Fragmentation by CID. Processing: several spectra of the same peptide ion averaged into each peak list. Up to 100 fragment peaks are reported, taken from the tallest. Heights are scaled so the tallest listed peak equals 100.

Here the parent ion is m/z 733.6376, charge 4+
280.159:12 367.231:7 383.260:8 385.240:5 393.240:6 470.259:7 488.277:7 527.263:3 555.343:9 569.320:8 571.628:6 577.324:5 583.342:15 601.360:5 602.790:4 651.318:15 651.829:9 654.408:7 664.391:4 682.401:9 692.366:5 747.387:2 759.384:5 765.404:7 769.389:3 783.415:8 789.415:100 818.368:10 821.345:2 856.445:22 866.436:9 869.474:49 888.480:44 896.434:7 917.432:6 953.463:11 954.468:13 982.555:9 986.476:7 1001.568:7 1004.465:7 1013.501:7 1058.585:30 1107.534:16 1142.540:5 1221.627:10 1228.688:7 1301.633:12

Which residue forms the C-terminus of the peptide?
That is lysine (K).

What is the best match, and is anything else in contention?
* KFTLSSTMGPGLPVTIPSLSVAADHYNK, probability 99%

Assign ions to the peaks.
818.368 → y7
917.432 → y8
1004.465 → y9
602.790 → y11^2+
1301.633 → y12
651.318 → y12^2+
856.445 → y16^2+
577.324 → b5
765.404 → b7
896.434 → b8
953.463 → b9
1107.534 → b11
759.384 → b15^2+
280.159 → b5-18^2+
747.387 → b7-18
367.231 → GLPV internal
651.829 → y12^2+ M+1
954.468 → b9 M+1

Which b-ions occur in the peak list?
b5, b7, b8, b9, b11 and b15.

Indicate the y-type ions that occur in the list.
y7, y8, y9, y11, y12 and y16.

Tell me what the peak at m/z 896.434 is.
Peak m/z 896.434 -> b8: the first 8 residues (KFTLSSTM), charge 1+.